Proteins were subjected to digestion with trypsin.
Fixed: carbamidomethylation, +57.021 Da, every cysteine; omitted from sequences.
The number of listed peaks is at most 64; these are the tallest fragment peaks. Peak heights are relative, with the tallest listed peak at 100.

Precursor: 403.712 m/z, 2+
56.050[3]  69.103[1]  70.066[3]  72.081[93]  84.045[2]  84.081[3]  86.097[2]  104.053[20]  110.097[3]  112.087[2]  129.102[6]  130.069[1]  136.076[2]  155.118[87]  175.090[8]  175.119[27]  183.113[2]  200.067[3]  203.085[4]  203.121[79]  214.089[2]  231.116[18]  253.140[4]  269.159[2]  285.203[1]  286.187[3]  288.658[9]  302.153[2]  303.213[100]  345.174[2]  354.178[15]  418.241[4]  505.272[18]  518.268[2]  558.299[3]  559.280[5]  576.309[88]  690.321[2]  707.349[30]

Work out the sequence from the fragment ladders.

The uncharged mass of the precursor at m/z 403.712 (2+) is 805.409 Da.

y series, reading in from the C-terminus, initial value water plus a proton (19.018):
y1 175.119: +156.101 = R
y2 303.213: +128.094 = K
y3 418.241: +115.028 = D
y4 505.272: +87.031 = S
y5 576.309: +71.037 = A
y6 707.349: +131.040 = M
MH+ minus the last y ion: 99.07 = V

b series, reading in from the N-terminus, initial value a proton (1.007):
b2 231.116: +230.109 = a gap, perhaps E + T, or M + V
b3 302.153: +71.037 = A

With a calculated mass of 805.412 Da, VMASDKR is the matched peptide.

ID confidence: 0.99
Explained peaks:
  303.213 y2
  72.081 immonium V
  576.309 y5
  203.121 a2
  707.349 y6
  175.119 y1
  104.053 immonium M
  505.272 y4
  231.116 b2
  354.178 y6++
  288.658 y5++
  175.090 internal-MA-CO
  559.280 y5-NH3
  418.241 y3
  203.085 internal-MA
  253.140 y4++
  286.187 y2-NH3
  84.081 immonium K-NH3
  558.299 y5-H2O
  302.153 b3
  112.087 immonium R-NH3
  345.174 y6-H2O++
  690.321 y6-NH3
  285.203 y2-H2O